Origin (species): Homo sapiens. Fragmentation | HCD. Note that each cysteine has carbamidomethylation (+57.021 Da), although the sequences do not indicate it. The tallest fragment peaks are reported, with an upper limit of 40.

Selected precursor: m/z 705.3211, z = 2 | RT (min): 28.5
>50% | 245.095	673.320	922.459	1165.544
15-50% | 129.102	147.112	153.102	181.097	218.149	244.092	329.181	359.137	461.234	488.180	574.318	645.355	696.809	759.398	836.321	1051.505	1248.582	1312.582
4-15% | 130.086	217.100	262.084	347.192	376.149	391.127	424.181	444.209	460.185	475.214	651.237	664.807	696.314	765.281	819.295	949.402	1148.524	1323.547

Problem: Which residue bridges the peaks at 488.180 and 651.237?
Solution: They sit 163.057 apart, and that matches tyrosine (Y) (residue mass 163.063).

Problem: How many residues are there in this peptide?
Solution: Residues: 12.

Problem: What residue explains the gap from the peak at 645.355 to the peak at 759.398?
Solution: Gap of 114.043 observed, consistent with residue mass 114.043 for asparagine (N).

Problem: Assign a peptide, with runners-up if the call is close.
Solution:
1. PM[Oxidation]NEYNALNEAK, 99%

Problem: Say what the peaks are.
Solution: y1 (147.112); y2 (218.149); y3 (347.192); y4 (461.234); y5 (574.318); y6 (645.355); y7 (759.398); y8 (922.459); y9 (1051.505); y10 (1165.544); y11 (1312.582); b2 (245.095); b3 (359.137); b4 (488.180); b5 (651.237); b6 (765.281); b7 (836.321); b8 (949.402); y1-H2O (129.102); y1-NH3 (130.086); y3-H2O (329.181); y4-NH3 (444.209); y10-NH3 (1148.524); y11-CH4SO (1248.582); b2-CH4SO (181.097); b4-CH4SO (424.181); b7-NH3 (819.295); a2 (217.100); a4 (460.185); precursor-CH4SO^2 (673.320); precursor-H2O^2 (696.314); precursor-NH3^2 (696.809); internal-NE (244.092); internal-M[Oxidation]N (262.084); internal-M[Oxidation]NE (391.127)